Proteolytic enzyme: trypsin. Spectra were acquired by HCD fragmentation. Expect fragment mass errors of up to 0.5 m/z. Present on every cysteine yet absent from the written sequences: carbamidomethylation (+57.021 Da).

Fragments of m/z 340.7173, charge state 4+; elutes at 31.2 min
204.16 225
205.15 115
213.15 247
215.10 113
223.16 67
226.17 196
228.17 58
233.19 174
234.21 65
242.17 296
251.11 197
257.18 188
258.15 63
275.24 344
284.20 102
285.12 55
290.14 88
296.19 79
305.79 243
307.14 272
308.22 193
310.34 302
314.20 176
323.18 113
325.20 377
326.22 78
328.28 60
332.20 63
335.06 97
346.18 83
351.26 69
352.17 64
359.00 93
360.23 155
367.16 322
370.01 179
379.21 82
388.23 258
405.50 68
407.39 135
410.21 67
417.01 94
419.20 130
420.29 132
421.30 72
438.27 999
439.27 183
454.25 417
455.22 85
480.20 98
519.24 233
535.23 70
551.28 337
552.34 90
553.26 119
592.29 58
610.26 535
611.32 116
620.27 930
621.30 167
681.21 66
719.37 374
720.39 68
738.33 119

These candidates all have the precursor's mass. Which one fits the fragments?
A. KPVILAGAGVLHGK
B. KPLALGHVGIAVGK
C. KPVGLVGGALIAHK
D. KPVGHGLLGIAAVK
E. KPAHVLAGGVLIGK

The answer is KPVILAGAGVLHGK, option A.

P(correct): 99%
Interpreted peaks:
- y2, 204.16
- y4, 454.25
- y5, 553.26
- y6, 610.26
- y6^2, 305.79
- y8, 738.33
- y8^2, 370.01
- b2, 226.17
- b3, 325.20
- b4, 438.27
- b5, 551.28
- y3-H2O, 323.18
- y5-H2O, 535.23
- y6-H2O, 592.29
- b4-H2O, 420.29
- b4 iso1, 439.27
- y4 iso1, 455.22
- b5 iso1, 552.34
- y6 iso1, 611.32